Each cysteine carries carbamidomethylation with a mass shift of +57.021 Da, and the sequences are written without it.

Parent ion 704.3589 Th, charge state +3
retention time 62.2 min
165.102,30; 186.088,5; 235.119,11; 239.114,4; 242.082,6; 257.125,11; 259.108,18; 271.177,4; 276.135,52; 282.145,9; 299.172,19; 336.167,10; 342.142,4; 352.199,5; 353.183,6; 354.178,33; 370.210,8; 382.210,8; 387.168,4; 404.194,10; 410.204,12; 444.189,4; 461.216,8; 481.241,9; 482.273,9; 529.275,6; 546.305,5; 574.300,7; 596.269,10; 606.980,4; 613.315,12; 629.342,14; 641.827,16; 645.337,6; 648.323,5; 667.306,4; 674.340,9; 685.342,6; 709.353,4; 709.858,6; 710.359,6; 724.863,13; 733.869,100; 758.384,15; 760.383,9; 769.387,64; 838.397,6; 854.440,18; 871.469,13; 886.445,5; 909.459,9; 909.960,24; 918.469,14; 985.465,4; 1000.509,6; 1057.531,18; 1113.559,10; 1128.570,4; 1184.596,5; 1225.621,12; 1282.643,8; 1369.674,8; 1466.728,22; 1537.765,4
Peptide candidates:
#1 FQQGIAPSGPAGELEFKPHT, confident, 99%
Chemical formula: C96H143N25O29 | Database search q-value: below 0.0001 | Source protein: Nucleobindin 2 (A0A8C2LRY5) | Organism: Cricetulus griseus
Identified fragments: 257.125 (y_2), 354.178 (y_3), 482.273 (y_4), 629.342 (y_5), 758.384 (y_6), 871.469 (y_7), 1000.509 (y_8), 1057.531 (y_9), 529.275 (y_9++), 1128.570 (y_10), 1225.621 (y_11), 613.315 (y_11++), 1282.643 (y_12), 641.827 (y_12++), 1369.674 (y_13), 685.342 (y_13++), 1466.728 (y_14), 733.869 (y_14++), 1537.765 (y_15), 769.387 (y_15++), 854.440 (y_17++), 918.469 (y_18++), 276.135 (b_2), 404.194 (b_3), 461.216 (b_4), 574.300 (b_5), 645.337 (b_6), 886.445 (b_9), 239.114 (y_2-H2O), 336.167 (y_3-H2O), 724.863 (y_14-H2O++), 760.383 (y_15-H2O++), 909.459 (y_18-H2O++), 909.960 (y_18-NH3++), 259.108 (b_2-NH3), 387.168 (b_3-NH3), 444.189 (b_4-NH3), 546.305 (a_5), 186.088 (internal QG), 235.119 (internal PH), 299.172 (internal QGI), 370.210 (internal QGIA), 410.204 (internal PSGPA)

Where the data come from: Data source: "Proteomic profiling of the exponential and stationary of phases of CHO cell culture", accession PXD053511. Sample: Cricetulus griseus. Sample conditions: strain: CHO-K1GS (non-antibody producing); material: cell pellet; medium: CD FortiCHO with 4 mM L-glutamine; treatment: cycloheximide before harvest; dose: 100 µg/ml for 5 min; time: 96 h (exponential phase). Proteins were subjected to digestion with trypsin. Which instrument and fragmentation? Orbitrap Eclipse and HCD.